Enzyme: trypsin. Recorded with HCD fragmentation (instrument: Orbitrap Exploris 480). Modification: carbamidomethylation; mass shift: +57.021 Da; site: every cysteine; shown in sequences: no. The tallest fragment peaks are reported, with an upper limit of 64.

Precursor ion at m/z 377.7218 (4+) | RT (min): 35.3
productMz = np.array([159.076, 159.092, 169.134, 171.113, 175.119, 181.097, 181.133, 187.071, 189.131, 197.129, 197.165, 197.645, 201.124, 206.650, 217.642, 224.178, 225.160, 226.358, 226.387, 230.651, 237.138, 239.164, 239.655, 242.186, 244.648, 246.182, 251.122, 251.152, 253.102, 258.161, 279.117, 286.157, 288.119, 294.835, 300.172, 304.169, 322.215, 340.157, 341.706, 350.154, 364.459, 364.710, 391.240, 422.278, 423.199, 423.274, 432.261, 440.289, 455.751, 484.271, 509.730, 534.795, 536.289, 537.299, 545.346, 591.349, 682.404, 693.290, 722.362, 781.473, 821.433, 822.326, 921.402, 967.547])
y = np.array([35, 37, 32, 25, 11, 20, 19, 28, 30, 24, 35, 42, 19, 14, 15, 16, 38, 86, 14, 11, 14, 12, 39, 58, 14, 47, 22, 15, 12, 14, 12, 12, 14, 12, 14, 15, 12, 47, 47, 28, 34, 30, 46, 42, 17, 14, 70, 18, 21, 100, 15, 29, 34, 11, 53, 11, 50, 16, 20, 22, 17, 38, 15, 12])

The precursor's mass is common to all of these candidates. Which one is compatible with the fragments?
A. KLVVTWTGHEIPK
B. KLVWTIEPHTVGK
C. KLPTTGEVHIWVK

C
Matched b and y fragment ions: 1 for A, 2 for B and 11 for C.

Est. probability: 0.99
Matched peaks: 159.076 internal TG, 159.092 imm. W, 187.071 internal GE, 224.178 b2-H2O, 225.160 b2-NH3, 242.186 b2, 246.182 y2, 251.152 internal HI, 258.161 internal WV-CO, 286.157 internal WV, 288.119 internal TGE, 300.172 internal IW, 322.215 b3-NH3, 341.706 y5^2, 391.240 y6^2, 422.278 b4-H2O, 423.199 internal GEVH, 432.261 y3, 440.289 b4, 484.271 y8^2, 534.795 y9^2, 545.346 y4, 682.404 y5, 781.473 y6